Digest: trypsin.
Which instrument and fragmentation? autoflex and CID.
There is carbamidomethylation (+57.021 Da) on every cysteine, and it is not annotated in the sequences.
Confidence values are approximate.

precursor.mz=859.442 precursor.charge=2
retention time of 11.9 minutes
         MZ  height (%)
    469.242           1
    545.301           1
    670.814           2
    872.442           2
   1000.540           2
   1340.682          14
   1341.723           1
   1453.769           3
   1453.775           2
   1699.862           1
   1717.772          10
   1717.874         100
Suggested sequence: TYIPQDKPTEPTATR - high, 90%
Modifications: none; Chemical formula: C75H120N20O26; Bond coverage: 5 of 14; Measured neutral mass: 1716.869 Da; Order taken from the database: T1-Y2, P4-D6, P8-E10, P11-R15
Interpreted peaks: 545.30 (y5), 872.44 (y8), 1000.54 (y9), 1340.68 (y12), 1453.77 (y13), 1717.87 (precursor)